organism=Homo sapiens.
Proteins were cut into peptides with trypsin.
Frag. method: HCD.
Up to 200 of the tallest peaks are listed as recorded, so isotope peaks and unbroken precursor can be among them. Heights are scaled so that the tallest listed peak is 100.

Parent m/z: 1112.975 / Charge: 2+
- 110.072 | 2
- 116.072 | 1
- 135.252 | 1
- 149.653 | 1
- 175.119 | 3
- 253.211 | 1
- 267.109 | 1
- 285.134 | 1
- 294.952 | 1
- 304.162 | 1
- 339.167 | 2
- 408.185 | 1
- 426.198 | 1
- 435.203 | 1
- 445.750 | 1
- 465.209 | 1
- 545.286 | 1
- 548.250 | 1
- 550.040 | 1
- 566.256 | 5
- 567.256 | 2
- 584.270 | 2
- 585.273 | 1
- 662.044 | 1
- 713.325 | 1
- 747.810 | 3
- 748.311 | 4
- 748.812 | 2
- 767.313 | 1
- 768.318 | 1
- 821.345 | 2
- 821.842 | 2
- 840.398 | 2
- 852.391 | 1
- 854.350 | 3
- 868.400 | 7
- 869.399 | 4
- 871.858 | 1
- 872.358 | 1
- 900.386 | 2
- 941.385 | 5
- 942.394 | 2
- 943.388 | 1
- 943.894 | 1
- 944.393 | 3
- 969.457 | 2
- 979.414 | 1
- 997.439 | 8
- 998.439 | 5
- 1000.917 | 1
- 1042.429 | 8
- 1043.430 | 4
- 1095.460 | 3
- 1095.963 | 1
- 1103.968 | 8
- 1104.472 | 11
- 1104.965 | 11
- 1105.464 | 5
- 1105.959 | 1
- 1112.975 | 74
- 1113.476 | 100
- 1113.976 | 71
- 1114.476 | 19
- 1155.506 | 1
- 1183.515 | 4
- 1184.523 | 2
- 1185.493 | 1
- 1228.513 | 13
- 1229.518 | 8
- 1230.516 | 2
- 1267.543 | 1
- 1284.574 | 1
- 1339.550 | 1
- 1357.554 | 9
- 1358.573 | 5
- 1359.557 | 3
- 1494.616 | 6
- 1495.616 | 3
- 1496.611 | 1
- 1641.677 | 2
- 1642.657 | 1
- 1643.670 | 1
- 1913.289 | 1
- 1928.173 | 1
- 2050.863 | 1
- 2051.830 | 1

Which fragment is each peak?
110.07 -> Imm-H, 175.12 -> y(1), 267.11 -> internal HE, 285.13 -> internal FH, 304.16 -> y(2), 339.17 -> b(3), 408.19 -> b(4)-H2O, 426.20 -> b(4), 435.20 -> y(3), 465.21 -> b(5)-H2O, 566.26 -> b(6)-H2O, 567.26 -> b(6)-H2O isotope, 584.27 -> b(6), 585.27 -> b(6) isotope, 713.33 -> b(7)-H2O, 747.81 -> y(12)++, 748.31 -> y(12)++ isotope, 748.81 -> y(12)++ 2nd isotope, 767.31 -> y(6), 821.35 -> y(13)++, 821.84 -> b(15)-NH3++, 840.40 -> a(8), 854.35 -> y(7), 868.40 -> b(8), 869.40 -> b(8) isotope, 871.86 -> y(14)++, 872.36 -> y(14)++ isotope, 900.39 -> y(15)++, 941.39 -> y(8), 942.39 -> y(8) isotope, 943.39 -> y(8) 2nd isotope, 997.44 -> b(9), 998.44 -> b(9) isotope, 1000.92 -> y(17)++, 1042.43 -> y(9), 1043.43 -> y(9) isotope, 1103.97 -> precursor-H2O++, 1104.47 -> precursor-H2O++ isotope, 1104.97 -> precursor-H2O++ 2nd isotope, 1105.46 -> precursor-H2O++ 3rd isotope, 1112.98 -> precursor++, 1113.48 -> precursor++ isotope, 1113.98 -> precursor++ 2nd isotope, 1114.48 -> precursor++ 3rd isotope, 1183.52 -> b(10), 1184.52 -> b(10) isotope, 1228.51 -> y(10), 1229.52 -> y(10) isotope, 1230.52 -> y(10) 2nd isotope, 1267.54 -> b(11)-NH3, 1284.57 -> b(11), 1339.55 -> y(11)-H2O, 1357.55 -> y(11), 1494.62 -> y(12), 1495.62 -> y(12) isotope, 1496.61 -> y(12) 2nd isotope, 1641.68 -> y(13)

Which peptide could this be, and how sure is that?
[-17.0265]-QLNSGTFHEWTSSSNMMER
ID confidence: confident

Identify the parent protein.
Serpin B11 (SERPINB11, Q96P15), residues 262 to 280.